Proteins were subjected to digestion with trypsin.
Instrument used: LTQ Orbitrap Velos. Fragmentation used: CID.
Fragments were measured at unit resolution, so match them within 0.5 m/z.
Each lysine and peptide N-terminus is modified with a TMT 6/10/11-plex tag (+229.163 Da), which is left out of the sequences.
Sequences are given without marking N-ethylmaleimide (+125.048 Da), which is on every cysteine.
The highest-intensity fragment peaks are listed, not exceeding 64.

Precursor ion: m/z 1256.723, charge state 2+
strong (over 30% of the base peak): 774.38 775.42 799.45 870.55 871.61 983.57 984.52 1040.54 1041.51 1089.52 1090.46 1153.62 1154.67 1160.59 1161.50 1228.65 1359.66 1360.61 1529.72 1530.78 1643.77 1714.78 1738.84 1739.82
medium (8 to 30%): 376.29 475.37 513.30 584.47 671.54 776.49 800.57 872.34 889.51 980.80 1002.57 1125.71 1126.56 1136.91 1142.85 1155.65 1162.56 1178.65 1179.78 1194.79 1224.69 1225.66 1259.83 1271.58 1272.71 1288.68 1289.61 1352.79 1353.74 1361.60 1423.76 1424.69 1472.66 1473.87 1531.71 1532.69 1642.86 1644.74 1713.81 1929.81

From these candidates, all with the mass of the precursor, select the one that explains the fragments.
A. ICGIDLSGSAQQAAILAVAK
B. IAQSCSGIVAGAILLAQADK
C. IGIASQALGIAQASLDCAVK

Option C.

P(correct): 0.99
Fragment matches:
mz,ion
376.29,y1
475.37,y2
513.30,b3
584.47,b4
671.54,y10-H2O(2+) or b5
774.38,y4
799.45,b6
800.57,b6+i
870.55,b7
872.34,y5-NH3
889.51,y5
983.57,b8
984.52,b8+i
1002.57,y6
1040.54,b9
1041.51,b9+i
1089.52,y7
1125.71,a10
1153.62,b10
1154.67,b10+i
1160.59,y8
1224.69,b11
1271.58,y9-NH3
1288.68,y9
1352.79,b12
1353.74,b12+i
1359.66,y10
1360.61,y10+i
1423.76,b13
1472.66,y11
1529.72,y12
1530.78,y12+i
1642.86,y13
1713.81,y14
1738.84,b16